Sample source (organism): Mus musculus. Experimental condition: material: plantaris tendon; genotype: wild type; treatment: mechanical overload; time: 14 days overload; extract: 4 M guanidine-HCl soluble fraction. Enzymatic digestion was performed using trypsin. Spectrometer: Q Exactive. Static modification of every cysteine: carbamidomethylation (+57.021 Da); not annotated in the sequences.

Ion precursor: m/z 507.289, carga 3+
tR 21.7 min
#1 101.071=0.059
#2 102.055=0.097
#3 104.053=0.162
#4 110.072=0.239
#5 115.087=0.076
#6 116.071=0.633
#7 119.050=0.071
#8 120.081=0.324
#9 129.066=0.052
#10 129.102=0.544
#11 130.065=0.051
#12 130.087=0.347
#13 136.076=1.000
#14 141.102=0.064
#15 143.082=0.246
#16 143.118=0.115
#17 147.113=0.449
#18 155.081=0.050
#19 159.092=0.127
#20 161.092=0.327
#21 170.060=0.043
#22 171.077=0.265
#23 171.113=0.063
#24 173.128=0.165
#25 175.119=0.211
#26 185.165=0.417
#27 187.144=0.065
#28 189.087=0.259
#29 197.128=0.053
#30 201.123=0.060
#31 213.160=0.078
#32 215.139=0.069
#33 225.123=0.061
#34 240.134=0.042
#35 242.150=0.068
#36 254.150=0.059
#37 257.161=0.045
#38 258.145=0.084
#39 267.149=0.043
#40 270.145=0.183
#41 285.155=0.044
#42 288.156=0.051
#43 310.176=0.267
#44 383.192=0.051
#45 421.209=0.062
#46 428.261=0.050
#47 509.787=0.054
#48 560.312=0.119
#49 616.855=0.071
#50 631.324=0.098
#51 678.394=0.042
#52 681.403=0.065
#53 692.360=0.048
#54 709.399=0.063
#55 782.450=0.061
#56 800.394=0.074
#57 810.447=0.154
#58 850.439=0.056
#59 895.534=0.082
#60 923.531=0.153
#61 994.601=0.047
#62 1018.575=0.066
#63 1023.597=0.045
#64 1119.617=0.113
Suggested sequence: STVLTGLRPGVEYK
Chance of being right: 0.99
Also possible: none
Mods: none; Chemical formula: C68H114N18O21; Calculated mass: 1518.8406 Da; Bonds covered: 7 of 13; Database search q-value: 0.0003; From protein: Tenascin-N (Tnn, Q80Z71); Organism: Mus musculus; Observed mass: 1518.845 Da; Residues whose order the peaks leave open: S1-T2, G6-R8, P9-E12
Fragment assignments: 147.113 (y1), 310.176 (y2), 692.360 (y6), 1018.575 (y9), 509.787 (y9 2+), 1119.617 (y10), 560.312 (y10 2+), 616.855 (y11 2+), 189.087 (b2), 288.156 (b3), 129.102 (y1-H2O), 130.087 (y1-NH3), 421.209 (y3-H2O), 171.077 (b2-H2O), 270.145 (b3-H2O), 161.092 (a2), 254.150 (internal-PGV), 383.192 (internal-PGVE), 428.261 (internal-TGLR), 102.055 (immonium E), 136.076 (immonium Y)